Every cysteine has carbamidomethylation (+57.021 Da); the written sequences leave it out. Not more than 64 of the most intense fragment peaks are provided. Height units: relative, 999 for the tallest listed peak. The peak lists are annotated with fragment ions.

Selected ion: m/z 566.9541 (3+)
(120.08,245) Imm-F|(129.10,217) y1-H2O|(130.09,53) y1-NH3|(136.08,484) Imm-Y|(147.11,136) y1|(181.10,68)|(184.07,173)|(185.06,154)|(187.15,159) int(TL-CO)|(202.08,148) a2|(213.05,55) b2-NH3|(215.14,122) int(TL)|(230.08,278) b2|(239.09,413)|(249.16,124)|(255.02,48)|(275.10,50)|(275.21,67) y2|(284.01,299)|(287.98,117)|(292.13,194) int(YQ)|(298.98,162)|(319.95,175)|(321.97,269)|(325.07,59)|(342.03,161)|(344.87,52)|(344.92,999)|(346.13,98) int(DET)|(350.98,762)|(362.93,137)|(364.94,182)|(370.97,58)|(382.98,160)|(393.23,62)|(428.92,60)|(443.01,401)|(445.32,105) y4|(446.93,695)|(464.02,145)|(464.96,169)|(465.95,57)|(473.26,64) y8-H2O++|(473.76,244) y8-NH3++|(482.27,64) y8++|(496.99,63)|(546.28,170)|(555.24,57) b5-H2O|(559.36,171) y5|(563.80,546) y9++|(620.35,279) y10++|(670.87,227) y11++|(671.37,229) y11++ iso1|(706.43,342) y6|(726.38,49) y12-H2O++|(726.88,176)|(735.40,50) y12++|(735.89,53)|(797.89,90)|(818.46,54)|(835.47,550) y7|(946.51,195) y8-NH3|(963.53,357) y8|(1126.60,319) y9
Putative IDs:
#1 NDETLYQEFNGLKK, probability 99%
Modifications: none
Chemical formula: C75H115N19O26
Calculated monoisotopic mass: 1697.8261 Da
Source protein: Chitotriosidase-1 (CHIT1, Q13231)
Protein positions: 72-85
Taxon: Homo sapiens
Order not fixed by the main ion series: N1-D2, G11-L12

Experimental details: Organism(s): Homo sapiens. The peptide ions were fragmented by HCD.